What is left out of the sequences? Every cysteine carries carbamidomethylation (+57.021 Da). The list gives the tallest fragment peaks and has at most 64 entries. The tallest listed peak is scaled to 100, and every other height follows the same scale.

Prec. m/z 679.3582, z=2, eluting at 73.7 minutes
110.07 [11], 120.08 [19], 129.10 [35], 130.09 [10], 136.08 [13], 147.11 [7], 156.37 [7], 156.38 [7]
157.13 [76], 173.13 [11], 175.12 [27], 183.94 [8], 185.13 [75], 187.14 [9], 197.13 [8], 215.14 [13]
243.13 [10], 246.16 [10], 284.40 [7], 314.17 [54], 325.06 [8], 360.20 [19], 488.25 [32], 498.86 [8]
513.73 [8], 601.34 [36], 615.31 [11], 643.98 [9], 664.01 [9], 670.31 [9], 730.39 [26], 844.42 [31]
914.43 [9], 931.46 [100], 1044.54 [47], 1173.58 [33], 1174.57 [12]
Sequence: ALELSNELQNAR (0.99)
Molecular formula: C56H96N18O21
Precursor error: +1.5 ppm
Intensity explained: 73%
Bonds covered: 10 of 11
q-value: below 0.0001
Protein: Aspartate phosphatase response regulator (BATR1942_01015, A0ABM5LTV4)
Protein positions: 206-217
Species: Bacillus atrophaeus
Stretches of unproven order: A1-L2
Fragment annotation: 157.13 -> a2, 175.12 -> y1, 185.13 -> b2, 215.14 -> internal-LE-CO, 243.13 -> internal-LE, 246.16 -> y2, 314.17 -> b3, 360.20 -> y3, 488.25 -> y4, 601.34 -> y5, 730.39 -> y6, 844.42 -> y7, 914.43 -> y8-NH3, 931.46 -> y8, 1044.54 -> y9, 1173.58 -> y10

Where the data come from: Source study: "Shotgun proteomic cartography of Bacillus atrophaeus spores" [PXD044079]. Derived from Bacillus atrophaeus ATCC 9372. The sample: strain: ATCC 9372; material: spores; extract: SDS-PAGE single band, trypsin digest. Digestion enzyme: trypsin. The instrument in this experiment was Q Exactive HF.